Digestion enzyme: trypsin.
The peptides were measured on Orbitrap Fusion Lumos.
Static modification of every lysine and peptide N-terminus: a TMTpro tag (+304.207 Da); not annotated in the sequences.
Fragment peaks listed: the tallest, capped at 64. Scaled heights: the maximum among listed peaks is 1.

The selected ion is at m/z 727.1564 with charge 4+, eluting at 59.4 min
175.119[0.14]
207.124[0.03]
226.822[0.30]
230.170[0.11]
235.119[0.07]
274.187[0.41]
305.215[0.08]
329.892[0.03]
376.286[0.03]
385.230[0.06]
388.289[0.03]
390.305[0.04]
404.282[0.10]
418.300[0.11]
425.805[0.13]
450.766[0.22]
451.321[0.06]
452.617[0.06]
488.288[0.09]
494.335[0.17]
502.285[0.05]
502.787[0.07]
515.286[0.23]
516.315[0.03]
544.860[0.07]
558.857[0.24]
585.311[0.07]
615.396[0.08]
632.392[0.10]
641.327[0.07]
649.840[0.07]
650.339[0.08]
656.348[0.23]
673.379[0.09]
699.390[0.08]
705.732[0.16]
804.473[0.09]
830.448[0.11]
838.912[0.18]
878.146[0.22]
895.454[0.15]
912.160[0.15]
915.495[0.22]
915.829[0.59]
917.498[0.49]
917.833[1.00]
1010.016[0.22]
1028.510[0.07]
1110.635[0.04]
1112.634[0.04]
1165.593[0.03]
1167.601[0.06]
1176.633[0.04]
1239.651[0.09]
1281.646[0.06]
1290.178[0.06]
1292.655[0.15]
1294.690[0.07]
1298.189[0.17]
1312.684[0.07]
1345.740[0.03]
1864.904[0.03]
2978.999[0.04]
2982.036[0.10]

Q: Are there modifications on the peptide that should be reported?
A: No modifications to list.

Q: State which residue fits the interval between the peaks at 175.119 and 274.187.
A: Peak-to-peak difference 99.068; matches valine (V), residue mass 99.068.

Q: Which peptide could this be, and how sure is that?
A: IKHEIGSAYPGDEVREIEVR (prob. 0.99)

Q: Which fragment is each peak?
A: [(175.12, "y1+"), (274.19, "y2+"), (305.22, "cleaved tag"), (329.89, "b3+++"), (390.31, "a1+"), (418.30, "b1+"), (425.81, "b2++"), (450.77, "y7++"), (494.34, "b3++"), (515.29, "y8++"), (516.32, "y4+"), (558.86, "b4++"), (615.40, "b5++"), (641.33, "y11-NH3++"), (649.84, "y11++"), (650.34, "y11++ isotope"), (804.47, "b9++"), (838.91, "y15++"), (878.15, "b18+++"), (895.45, "y16++"), (1028.51, "y18++"), (1281.65, "y11-NH3+")]

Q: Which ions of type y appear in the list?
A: y1, y2, y4, y7, y8, y11, y15, y16 and y18.

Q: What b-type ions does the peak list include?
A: b1, b2, b3, b4, b5, b9 and b18.

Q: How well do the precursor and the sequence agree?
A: The expected m/z is 727.1561, making the error +0.4 ppm.

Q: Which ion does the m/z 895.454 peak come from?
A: m/z 895.454: y16++, the last 16 residues (IGSAYPGDEVREIEVR), charge 2+.